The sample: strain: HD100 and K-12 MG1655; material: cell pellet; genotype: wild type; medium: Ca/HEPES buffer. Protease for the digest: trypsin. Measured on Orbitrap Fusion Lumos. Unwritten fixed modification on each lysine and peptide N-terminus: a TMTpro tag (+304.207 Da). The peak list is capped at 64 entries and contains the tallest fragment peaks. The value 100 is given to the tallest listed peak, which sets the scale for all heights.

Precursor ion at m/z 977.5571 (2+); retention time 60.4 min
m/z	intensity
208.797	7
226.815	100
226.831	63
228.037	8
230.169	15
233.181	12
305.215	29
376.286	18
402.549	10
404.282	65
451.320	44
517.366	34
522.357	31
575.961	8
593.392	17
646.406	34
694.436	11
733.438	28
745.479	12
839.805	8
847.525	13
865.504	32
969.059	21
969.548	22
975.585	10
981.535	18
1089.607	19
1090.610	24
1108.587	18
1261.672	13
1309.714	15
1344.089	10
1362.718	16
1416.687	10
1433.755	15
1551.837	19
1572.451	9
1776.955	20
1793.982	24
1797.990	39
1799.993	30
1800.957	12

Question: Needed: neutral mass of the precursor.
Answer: The calculation (m/z − 1.00728) × 2 returns 1953.100 Da.

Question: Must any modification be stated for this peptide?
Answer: No.

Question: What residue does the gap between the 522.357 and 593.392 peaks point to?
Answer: A residue mass of 71.037, that of alanine (A), matches the observed gap of 71.035.

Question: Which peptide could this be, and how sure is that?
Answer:
  VIESIQDGNTAAK (prob. 0.99)

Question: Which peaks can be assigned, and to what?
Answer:
mz,ion
305.215,intact tag
376.286,a1
404.282,b1
451.320,y1
517.366,b2
522.357,y2
593.392,y3
646.406,b3
694.436,y4
733.438,b4
865.504,y6
1089.607,b7
1090.610,b7+i
1108.587,y8

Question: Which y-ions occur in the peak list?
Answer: y1, y2, y3, y4, y6 and y8.

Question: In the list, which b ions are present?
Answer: b1, b2, b3, b4 and b7.